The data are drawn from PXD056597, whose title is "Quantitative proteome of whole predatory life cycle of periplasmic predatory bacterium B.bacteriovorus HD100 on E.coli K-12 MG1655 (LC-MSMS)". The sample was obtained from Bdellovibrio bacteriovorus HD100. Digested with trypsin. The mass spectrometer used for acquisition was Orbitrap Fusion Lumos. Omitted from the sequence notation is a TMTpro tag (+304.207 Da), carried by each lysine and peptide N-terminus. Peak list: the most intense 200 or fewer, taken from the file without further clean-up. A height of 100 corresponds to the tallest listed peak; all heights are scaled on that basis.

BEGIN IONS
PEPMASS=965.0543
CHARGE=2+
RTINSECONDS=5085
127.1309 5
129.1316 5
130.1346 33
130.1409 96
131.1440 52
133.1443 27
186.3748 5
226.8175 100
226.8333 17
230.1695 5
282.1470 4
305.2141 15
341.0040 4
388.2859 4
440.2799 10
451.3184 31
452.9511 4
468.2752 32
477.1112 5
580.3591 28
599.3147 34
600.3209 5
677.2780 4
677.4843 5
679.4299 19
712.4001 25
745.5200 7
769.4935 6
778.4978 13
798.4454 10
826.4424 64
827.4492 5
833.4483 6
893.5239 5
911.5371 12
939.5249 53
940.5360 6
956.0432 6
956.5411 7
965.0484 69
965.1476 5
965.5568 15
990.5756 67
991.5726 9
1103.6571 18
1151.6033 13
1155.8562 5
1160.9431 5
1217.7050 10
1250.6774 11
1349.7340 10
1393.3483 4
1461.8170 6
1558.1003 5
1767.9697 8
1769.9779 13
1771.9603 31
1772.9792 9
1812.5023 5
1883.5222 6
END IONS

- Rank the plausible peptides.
  1. YMLNLPDVVEK (confidence 99%)

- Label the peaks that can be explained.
  m/z 127.13: reporter ion
m/z 129.13: reporter ion
m/z 130.13: reporter ion
m/z 130.14: reporter ion
m/z 131.14: reporter ion
m/z 133.14: reporter ion
m/z 305.21: tag ion
m/z 440.28: a1
m/z 451.32: y1
m/z 468.28: b1
m/z 580.36: y2
m/z 599.31: b2
m/z 600.32: b2+i
m/z 679.43: y3
m/z 712.40: b3
m/z 778.50: y4
m/z 798.45: a4
m/z 826.44: b4
m/z 827.45: b4+i
m/z 893.52: y5
m/z 911.54: a5
m/z 939.52: b5
m/z 940.54: b5+i
m/z 956.04: precursor-H2O²⁺
m/z 956.54: precursor-H2O²⁺+i
m/z 965.05: precursor²⁺
m/z 965.56: precursor²⁺+i
m/z 990.58: y6
m/z 991.57: y6+i
m/z 1103.66: y7
m/z 1151.60: b7
m/z 1217.71: y8
m/z 1250.68: b8
m/z 1349.73: b9
m/z 1461.82: y10

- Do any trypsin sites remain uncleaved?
  It has none.

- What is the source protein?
  Chromosome partition protein Smc (smc, Q6MNS9), residues 961 to 971.